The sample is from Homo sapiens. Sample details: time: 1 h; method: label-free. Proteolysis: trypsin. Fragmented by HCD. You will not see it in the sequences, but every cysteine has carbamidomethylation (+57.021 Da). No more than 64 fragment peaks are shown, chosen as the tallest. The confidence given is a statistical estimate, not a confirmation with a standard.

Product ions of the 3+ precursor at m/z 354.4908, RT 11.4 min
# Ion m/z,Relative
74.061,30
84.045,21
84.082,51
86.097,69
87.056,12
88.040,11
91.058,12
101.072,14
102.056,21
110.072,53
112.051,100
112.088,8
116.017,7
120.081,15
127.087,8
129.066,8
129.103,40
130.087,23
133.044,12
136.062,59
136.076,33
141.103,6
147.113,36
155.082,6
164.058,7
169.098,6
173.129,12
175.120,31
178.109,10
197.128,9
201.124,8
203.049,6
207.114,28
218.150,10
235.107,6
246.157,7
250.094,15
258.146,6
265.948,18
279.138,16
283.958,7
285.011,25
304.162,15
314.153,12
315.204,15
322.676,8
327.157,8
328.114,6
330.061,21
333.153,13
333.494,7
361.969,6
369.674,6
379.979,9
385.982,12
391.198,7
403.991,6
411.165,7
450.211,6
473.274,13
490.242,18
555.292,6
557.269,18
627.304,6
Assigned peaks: 147.113: y1 +K, 74.061: y1²⁺, 218.150: y2 +A, 178.109: y3²⁺ +H, 557.269: y5 +SD, 279.138: y5²⁺, 129.103: y1-H2O, 130.087: y1-NH3, 201.124: y2-NH3, 391.198: y7-H2O²⁺, 328.114: b3-CH4SO, 411.165: internal SDHA, 84.045: immonium E-H2O, 84.082: immonium K-NH3, 86.097: immonium L/I, 88.040: immonium D, 102.056: immonium E, 110.072: immonium H
Proposed sequence: M(+15.99)DEISDHAK 95%
Mods: oxidation on M1
Chemical formula: C42H68N12O18S
Error: +1.0 ppm
Matched intensity: 40%
Bonds covered: 4 of 8
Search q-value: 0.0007
Source protein: Eukaryotic translation initiation factor 5 (EIF5, P55010)
Residues: 216-224
Protein's organism: Homo sapiens
Precursor neutral mass: 1060.451 Da
Order taken from the database: M1-I4, S5-D6